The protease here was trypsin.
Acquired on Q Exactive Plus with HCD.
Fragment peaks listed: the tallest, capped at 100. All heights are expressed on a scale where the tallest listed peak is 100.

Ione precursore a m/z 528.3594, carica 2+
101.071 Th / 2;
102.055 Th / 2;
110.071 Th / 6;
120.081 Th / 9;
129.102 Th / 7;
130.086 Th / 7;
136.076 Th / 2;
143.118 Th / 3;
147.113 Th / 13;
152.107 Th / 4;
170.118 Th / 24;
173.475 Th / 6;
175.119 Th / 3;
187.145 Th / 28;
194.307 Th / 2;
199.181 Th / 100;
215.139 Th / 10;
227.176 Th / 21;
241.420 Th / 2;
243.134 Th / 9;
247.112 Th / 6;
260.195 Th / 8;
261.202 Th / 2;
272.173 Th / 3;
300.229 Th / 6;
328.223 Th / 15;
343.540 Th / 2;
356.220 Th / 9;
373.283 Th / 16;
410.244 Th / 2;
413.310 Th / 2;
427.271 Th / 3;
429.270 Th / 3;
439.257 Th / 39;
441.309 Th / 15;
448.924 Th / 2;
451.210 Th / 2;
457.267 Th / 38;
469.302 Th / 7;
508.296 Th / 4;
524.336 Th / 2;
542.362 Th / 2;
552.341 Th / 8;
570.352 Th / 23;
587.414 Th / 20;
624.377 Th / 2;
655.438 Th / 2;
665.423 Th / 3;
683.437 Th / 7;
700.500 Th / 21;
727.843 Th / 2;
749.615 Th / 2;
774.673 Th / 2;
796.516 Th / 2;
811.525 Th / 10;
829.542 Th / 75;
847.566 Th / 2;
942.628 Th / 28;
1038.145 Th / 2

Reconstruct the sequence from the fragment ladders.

The precursor at m/z 528.3594 with charge 2+ has a neutral mass of 1054.704 Da.

y series, C-terminal residue first, counted from water plus a proton (19.018):
y1 147.113: +128.095 = K
y2 260.195: +113.082 = L/I
y3 373.283: +113.088 = L/I
y? 587.414: +214.131 = a mass that would fit L/I + T
y? 700.500: +113.086 = L/I
y? 829.542: +129.042 = E
y? 942.628: +113.086 = L/I
End of the y ladder to MH+: 113.08 = L/I

b ions: N-terminus first, starting mass one proton (1.007):
b2 227.176: +226.169 = a gap consistent with L/I + L/I
b3 356.220: +129.044 = E
b4 469.302: +113.082 = L/I
b? 683.437: +214.135 = a mass that would fit L/I + T
b? 796.516: +113.079 = L/I
Step from the final b ion to the whole peptide (MH+ - H2O): 241.18 = a mass that would fit K + L/I

Combined: LLEL{214.135}LLK. These steps give only the mass of each gap. L is written for L/I.

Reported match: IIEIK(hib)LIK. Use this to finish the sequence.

214.135 Da is K(hib), whose residues add up to 214.132.
The whole peptide comes to 1054.700 Da, against 1054.704 measured.

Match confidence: very likely, 90%
Ions assigned: Imm-E (102.055), y1-H2O (129.102), y1-NH3 (130.086), y1 (147.113), a2 (199.181), IE-CO internal (215.139), b2 (227.176), IE internal (243.134), y2 (260.195), a3 (328.223), b3 (356.220), y3 (373.283), EIK(hib)-H2O internal (439.257), a4 (441.309), EIK(hib) internal (457.267), b4 (469.302), IEIK(hib) internal (570.352), y4 (587.414), a5 (655.438), b5-H2O (665.423), b5 (683.437), y5 (700.500), b6 (796.516), y6-H2O (811.525), y6 (829.542), y7 (942.628)